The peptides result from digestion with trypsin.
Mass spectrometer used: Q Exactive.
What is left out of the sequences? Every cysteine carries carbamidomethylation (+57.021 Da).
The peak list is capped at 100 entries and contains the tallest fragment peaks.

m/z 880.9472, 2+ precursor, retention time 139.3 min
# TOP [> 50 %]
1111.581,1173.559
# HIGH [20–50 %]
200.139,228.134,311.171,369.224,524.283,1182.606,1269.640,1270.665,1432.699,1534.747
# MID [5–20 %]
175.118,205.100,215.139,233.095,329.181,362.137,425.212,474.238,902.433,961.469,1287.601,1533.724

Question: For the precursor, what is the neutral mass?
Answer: Using (m/z − 1.00728) × 2, the mass is 1759.880 Da.

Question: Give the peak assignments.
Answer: [(175.118, "y1"), (200.139, "a2"), (215.139, "internal LT"), (228.134, "b2"), (311.171, "b3-H2O"), (329.181, "b3"), (425.212, "y3"), (474.238, "b4-H2O"), (524.283, "y4"), (1111.581, "y9"), (1182.606, "y10"), (1269.640, "y11"), (1432.699, "y12")]

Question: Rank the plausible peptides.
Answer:
1. NLTYSAPLYVDVSYR, almost certain

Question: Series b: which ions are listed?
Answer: b2 and b3.

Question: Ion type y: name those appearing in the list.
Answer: y1, y3, y4, y9, y10, y11 and y12.

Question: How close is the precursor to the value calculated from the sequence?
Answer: The theoretical value, m/z 880.9463, yields a relative error of +1.0 ppm.